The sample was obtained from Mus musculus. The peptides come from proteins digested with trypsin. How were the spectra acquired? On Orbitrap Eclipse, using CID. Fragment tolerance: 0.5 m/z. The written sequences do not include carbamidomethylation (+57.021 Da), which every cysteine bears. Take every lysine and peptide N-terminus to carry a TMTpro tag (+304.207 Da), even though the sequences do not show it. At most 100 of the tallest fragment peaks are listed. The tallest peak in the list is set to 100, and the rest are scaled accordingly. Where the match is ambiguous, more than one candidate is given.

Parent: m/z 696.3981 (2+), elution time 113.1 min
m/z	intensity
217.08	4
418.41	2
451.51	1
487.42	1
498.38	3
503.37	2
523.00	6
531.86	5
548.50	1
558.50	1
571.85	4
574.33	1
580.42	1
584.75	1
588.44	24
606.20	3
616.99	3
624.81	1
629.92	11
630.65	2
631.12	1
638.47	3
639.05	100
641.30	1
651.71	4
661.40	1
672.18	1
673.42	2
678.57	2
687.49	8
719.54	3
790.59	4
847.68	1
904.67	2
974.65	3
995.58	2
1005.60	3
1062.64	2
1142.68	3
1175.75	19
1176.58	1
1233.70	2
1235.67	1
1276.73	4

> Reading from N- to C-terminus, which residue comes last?
Proline, P.

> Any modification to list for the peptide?
No, nothing to report.

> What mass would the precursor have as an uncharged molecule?
It comes to 1390.782 Da, via (m/z − 1.00728) × 2.

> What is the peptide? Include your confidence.
#1 LGMIAGGTGITP 99%

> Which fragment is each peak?
y2 = 217.08; b3-H2O = 588.44; b3 = 606.20; precursor-H2O²⁺ = 687.49; b4 = 719.54; b5 = 790.59; y11 = 974.65; b8 = 1005.60; b9 = 1062.64; b10 = 1175.75; b10 M+1 = 1176.58; b11 = 1276.73

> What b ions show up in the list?
b3, b4, b5, b8, b9, b10 and b11.

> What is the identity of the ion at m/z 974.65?
m/z: 974.65 | Ion: y11 | Description: the last 11 residues (GMIAGGTGITP), charge 1+

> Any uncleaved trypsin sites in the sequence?
None present.

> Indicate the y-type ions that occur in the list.
y2 and y11.